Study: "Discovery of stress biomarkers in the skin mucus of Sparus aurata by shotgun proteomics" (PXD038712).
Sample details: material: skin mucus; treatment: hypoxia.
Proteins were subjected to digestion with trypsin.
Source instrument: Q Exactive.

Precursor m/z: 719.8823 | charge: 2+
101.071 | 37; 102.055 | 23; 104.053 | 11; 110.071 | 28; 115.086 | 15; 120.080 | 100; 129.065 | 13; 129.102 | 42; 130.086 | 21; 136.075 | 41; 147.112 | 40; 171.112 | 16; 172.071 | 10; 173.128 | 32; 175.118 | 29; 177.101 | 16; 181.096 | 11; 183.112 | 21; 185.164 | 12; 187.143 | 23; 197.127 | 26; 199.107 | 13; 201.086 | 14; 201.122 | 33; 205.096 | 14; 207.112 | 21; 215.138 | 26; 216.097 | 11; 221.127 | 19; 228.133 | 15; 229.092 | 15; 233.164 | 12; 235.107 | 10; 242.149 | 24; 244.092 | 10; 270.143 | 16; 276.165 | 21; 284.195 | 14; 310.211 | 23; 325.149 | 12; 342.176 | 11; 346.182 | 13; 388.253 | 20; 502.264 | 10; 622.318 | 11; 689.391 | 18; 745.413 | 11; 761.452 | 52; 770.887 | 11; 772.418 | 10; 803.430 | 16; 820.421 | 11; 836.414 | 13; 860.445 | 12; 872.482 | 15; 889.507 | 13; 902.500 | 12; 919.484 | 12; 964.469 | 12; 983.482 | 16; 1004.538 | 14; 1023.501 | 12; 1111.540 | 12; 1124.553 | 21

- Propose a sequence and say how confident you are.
  ISSFDQPYIGAIK
P(correct): 99%

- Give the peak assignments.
  101.071 immonium Q | 120.080 immonium F | 129.102 y1-H2O | 130.086 y1-NH3 | 136.075 immonium Y | 147.112 y1 | 173.128 a2 | 183.112 b2-H2O | 201.122 b2 | 242.149 internal IGA | 270.143 b3-H2O | 388.253 y4 | 502.264 internal QPYI | 761.452 y7 | 872.482 y8-NH3 | 889.507 y8 | 1004.538 y9

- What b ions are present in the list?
  b2.

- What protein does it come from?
  Guanine nucleotide-binding protein subunit alpha (LOC115591176, A0A671VHW3), residues 121 to 133.

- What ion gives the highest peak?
  m/z 120.080 is assigned as immonium F, that is, the immonium ion of phenylalanine.